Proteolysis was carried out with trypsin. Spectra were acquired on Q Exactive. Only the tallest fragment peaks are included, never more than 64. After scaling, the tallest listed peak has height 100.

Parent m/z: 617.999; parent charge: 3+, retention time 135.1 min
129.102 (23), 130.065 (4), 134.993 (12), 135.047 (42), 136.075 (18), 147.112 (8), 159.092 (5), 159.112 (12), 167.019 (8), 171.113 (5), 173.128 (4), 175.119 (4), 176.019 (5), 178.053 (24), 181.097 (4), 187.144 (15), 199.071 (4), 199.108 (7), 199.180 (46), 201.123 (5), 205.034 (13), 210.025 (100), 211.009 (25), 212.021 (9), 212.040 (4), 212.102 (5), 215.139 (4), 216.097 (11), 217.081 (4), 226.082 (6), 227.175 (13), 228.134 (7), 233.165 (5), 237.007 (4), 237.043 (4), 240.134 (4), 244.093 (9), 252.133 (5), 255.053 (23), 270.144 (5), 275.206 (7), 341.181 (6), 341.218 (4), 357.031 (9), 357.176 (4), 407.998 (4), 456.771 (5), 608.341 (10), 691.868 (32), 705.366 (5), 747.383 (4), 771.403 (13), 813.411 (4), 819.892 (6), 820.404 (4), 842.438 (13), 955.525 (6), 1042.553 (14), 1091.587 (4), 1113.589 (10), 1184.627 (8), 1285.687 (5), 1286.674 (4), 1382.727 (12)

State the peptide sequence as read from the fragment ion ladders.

Precursor m/z 617.999 at 3+ works out to 1850.975 Da neutral mass.

y-ion series, C-terminus onward, starting at 19.018 (water plus a proton):
y1 147.112: +128.094 = K
y2 275.206: +128.094 = K
y 608.341: +333.135 = possibly F + W
y 771.403: +163.062 = Y
y 842.438: +71.035 = A
y 955.525: +113.087 = L/I
y 1042.553: +87.028 = S
y 1113.589: +71.036 = A
y 1184.627: +71.038 = A
y 1285.687: +101.060 = T
y 1382.727: +97.040 = P
Final y -> MH+: 469.26 = a gap (residues unknown)

b series, reading in from the N-terminus, initial value a proton (1.007):
b2 227.175: +226.168 = possibly L/I + L/I
b3 341.218: +114.043 = N

Given the precursor mass, the b ion at 341.218 and the y ion at 1382.727 break bonds that are 129.04 apart: E

Partial sequence: {226.168}NEPTAASLAY{333.135}KK. Mass does not tell L from I, so L stands for either.

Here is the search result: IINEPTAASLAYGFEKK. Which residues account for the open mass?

226.168 = II (calculated 226.168)
333.135 = GFE (calculated 333.132)
Peptide mass: 1850.978 Da (calculated).

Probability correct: 0.99
Identified fragments:
129.102: y1-H2O
136.075: immonium Y
147.112: y1
199.180: a2
227.175: b2
252.133: internal PTA-H2O
270.144: internal PTA
275.206: y2
341.181: internal PTAA
341.218: b3
357.176: internal INE
608.341: y5
691.868: y13(2+)
747.383: y14-H2O(2+)
771.403: y6
813.411: y15(2+)
842.438: y7
955.525: y8
1042.553: y9
1113.589: y10
1184.627: y11
1285.687: y12
1382.727: y13